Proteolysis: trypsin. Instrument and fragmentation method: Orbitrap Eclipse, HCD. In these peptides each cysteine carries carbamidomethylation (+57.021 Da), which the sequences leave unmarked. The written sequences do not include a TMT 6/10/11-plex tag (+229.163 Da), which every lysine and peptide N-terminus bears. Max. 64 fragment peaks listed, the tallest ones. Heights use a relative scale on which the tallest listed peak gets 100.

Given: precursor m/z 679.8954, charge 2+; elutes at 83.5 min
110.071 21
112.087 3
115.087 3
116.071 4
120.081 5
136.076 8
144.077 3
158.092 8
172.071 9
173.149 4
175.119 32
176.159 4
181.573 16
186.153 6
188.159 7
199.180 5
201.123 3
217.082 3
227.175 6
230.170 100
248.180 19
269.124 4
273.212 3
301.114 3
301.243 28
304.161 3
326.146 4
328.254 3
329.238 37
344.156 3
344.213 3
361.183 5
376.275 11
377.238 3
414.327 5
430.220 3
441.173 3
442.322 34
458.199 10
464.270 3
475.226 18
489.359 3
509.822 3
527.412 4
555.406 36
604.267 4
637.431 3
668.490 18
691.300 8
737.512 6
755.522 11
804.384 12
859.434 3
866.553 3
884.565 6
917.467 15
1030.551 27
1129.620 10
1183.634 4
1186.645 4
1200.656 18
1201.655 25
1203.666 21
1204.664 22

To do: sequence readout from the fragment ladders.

The precursor m/z of 679.8954 at charge 2+ translates to a neutral mass of 1357.776 Da.

y ladder as read from the C-terminus, with water plus a proton (19.018) as the base:
y1 175.119: +156.101 = R
y2 304.161: +129.042 = E
y3 361.183: +57.022 = G
y4 475.226: +114.043 = N
y5 604.267: +129.041 = E
y6 691.300: +87.033 = S
y7 804.384: +113.084 = L/I
y8 917.467: +113.083 = L/I
y9 1030.551: +113.084 = L/I
Mass difference, last y ion to MH+: 328.23 = V with the terminal +229.16

b ions, from the N-terminus, starting at a proton (1.007):
b1 329.238: +328.231 = V with the terminal +229.16
b2 442.322: +113.084 = L/I
b3 555.406: +113.084 = L/I
b4 668.490: +113.084 = L/I
b5 755.522: +87.032 = S
b6 884.565: +129.043 = E

VLLLSENGER matches; calculated mass 1357.777 Da. Telling L from I takes more than these masses.

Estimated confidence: 99%
Assigned peaks: y1 at 175.119, y2 at 304.161, y3 at 361.183, y4 at 475.226, y5 at 604.267, y6 at 691.300, y7 at 804.384, y8 at 917.467, y9 at 1030.551, b1 at 329.238, b2 at 442.322, b3 at 555.406, b4 at 668.490, b5 at 755.522, b6 at 884.565, y1-NH3 at 158.092, y3-NH3 at 344.156, y4-NH3 at 458.199, b5-H2O at 737.512, b6-H2O at 866.553, a1 at 301.243, a2 at 414.327, a3 at 527.412, internal NG-CO at 144.077, internal NG at 172.071, internal LL-CO at 199.180, internal LS at 201.123, internal SE at 217.082, internal LL at 227.175, internal ENG at 301.114, Imm-R-NH3 at 112.087, intact tag at 230.170